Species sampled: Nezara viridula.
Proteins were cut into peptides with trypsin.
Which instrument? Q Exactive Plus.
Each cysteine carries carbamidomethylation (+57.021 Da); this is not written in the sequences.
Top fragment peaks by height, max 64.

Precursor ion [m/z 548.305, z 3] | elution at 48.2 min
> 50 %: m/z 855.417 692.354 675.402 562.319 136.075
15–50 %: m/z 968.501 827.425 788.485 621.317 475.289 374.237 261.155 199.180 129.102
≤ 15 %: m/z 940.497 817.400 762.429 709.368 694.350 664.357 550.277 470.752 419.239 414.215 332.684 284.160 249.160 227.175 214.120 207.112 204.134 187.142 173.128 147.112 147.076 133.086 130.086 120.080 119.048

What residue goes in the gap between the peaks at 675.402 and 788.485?
The residue mass of leucine or isoleucine (L/I) is 113.084, which matches the gap of 113.083.

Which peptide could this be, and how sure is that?
MRYVAAYLLSTLGGK, 99%

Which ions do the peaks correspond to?
y1 147.112
y2 204.134
y3 261.155
y4 374.237
y5 475.289
y6 562.319
y7 675.402
y8 788.485
b4 550.277
b5 621.317
b6 692.354
b7 855.417
b8 968.501
y1-H2O 129.102
y1-NH3 130.086
a6 664.357
a7 827.425
internal LL-CO 199.180
internal LL 227.175
internal RYV 419.239
Y immonium 136.075

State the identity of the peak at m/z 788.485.
m/z 788.485 = y8; the last 8 residues (LLSTLGGK), charge 1+.

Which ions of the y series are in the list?
y1, y2, y3, y4, y5, y6, y7 and y8.